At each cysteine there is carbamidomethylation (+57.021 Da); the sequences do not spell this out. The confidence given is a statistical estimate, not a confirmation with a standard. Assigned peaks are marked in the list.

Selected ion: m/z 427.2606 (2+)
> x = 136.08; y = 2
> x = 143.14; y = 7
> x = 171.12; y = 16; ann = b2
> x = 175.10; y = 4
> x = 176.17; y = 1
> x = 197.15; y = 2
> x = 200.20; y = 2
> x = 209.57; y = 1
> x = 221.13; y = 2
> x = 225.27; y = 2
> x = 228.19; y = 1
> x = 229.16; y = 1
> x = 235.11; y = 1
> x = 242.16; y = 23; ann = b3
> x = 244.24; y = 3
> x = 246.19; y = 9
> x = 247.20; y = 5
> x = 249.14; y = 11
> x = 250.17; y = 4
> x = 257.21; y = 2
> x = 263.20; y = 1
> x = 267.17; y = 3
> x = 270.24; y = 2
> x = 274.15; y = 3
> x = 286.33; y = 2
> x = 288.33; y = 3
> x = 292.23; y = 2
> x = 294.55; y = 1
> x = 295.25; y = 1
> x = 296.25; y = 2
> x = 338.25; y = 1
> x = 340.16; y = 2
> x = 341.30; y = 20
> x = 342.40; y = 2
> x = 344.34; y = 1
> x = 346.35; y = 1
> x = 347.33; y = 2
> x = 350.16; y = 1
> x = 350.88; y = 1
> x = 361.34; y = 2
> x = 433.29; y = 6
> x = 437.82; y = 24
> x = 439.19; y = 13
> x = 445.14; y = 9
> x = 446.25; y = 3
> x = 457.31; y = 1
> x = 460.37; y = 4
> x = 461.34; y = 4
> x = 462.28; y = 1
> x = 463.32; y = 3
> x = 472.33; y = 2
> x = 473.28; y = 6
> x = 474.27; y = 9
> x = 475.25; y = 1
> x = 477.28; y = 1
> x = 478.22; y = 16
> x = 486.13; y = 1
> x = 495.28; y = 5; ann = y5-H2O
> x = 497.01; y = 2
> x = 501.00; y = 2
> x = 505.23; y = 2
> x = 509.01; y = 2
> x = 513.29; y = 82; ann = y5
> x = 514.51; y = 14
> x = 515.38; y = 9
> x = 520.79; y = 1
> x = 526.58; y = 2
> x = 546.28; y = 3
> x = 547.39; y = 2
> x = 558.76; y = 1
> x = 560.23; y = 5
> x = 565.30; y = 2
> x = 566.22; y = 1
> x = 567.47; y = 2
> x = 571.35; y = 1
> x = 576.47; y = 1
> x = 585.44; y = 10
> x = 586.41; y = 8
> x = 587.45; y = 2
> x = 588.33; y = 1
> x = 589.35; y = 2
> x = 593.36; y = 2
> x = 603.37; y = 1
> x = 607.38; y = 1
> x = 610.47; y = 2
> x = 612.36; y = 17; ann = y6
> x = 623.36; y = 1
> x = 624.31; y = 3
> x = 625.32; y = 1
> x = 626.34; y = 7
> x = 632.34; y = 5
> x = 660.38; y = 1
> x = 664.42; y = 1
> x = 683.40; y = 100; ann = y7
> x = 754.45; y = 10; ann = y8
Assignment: VAAVPTAPK
Posterior probability: 98%
Theoretical neutral mass: 852.5069 Da
Bond coverage: 4 of 8
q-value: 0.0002
Species: Bdellovibrio bacteriovorus
Neutral mass: 852.507 Da
Stretches of unproven order: P5-K9

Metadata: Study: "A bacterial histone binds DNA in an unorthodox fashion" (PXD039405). Sample conditions: organism: Bdellovibrio bacteriovorus; material: cells; extract: sucrose gradient top fraction (soluble cytosolic proteins); method: LTQ Orbitrap Velos, CID, 120 min stepped gradient. Proteins were subjected to digestion with trypsin. Which fragmentation method? CID.